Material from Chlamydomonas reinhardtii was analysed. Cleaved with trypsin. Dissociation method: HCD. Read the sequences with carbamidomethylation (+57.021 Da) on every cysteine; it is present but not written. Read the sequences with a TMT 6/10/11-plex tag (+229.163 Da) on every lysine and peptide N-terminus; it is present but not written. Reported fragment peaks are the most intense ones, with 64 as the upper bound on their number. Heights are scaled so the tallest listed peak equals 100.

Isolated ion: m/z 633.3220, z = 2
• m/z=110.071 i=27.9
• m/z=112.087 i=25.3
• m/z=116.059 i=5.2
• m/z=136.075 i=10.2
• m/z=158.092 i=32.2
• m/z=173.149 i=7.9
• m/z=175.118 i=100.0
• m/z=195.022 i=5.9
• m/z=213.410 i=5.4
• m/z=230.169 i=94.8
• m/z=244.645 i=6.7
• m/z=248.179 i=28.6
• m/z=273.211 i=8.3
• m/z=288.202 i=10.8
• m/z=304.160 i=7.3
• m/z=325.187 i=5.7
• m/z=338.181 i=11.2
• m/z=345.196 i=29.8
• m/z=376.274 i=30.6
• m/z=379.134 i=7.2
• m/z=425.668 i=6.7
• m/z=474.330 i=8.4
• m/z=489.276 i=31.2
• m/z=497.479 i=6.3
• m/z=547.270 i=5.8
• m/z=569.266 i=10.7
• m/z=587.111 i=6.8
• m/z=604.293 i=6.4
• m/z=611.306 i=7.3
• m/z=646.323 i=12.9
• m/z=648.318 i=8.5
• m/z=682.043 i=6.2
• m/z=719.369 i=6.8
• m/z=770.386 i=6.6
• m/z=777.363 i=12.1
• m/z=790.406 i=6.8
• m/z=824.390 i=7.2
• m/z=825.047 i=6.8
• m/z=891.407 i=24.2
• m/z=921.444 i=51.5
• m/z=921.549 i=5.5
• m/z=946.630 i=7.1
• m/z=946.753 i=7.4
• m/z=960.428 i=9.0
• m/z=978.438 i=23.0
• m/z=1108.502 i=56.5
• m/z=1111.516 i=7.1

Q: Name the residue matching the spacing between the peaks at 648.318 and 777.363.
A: Subtraction gives 129.045, which matches the residue mass of glutamate (E) (129.043).

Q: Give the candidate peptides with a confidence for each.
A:
1) DMATEGGSIR [99%]

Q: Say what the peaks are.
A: 112.09 immonium R-NH3, 158.09 y1-NH3+, 175.12 y1+, 230.17 tag ion, 288.20 y2+, 345.20 b1+, 489.28 y5+, 547.27 b3+, 648.32 b4+, 719.37 y7+, 777.36 b5+, 790.41 y8+, 891.41 b7+, 921.44 y9+, 960.43 b8-H2O+, 978.44 b8+

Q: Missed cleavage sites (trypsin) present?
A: The peptide contains none.

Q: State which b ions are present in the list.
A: b1, b3, b4, b5, b7 and b8.